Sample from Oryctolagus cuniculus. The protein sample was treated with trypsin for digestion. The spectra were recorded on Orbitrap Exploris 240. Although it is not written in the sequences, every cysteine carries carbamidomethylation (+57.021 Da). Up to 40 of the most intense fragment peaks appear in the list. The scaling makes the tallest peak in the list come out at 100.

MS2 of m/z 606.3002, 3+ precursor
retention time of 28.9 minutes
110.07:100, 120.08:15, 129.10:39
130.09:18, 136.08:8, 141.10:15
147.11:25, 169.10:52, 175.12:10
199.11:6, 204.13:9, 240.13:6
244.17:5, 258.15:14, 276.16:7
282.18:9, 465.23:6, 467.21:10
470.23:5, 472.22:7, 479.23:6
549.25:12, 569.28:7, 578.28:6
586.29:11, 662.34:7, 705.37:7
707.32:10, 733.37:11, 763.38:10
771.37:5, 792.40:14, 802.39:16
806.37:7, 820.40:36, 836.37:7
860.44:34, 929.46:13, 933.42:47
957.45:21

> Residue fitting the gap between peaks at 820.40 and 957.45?
The peaks are 137.05 apart, matching histidine (H) with residue mass 137.06.

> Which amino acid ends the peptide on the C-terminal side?
K (lysine).

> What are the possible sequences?
RSPASSFSHPTLSGEEK
Match probability: 99%
Next best: none in contention

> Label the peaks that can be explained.
147.11 [y1], 276.16 [y2], 549.25 [y5], 662.34 [y6], 763.38 [y7], 860.44 [y8], 586.29 [b6], 733.37 [b7], 820.40 [b8], 957.45 [b9], 479.23 [b9++], 578.28 [b11++], 771.37 [b15++], 129.10 [y1-H2O], 130.09 [y1-NH3], 258.15 [y2-H2O], 802.39 [b8-H2O], 470.23 [b9-H2O++], 705.37 [a7], 792.40 [a8], 929.46 [a9], 141.10 [internal PA-CO], 169.10 [internal PA], 199.11 [internal PT], 110.07 [Imm-H], 120.08 [Imm-F]

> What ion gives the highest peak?
The annotation at m/z 110.07 is Imm-H, which stands for the immonium ion of histidine.

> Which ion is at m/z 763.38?
The signal at m/z 763.38 is annotated y7: the last 7 residues (TLSGEEK), charge 1+.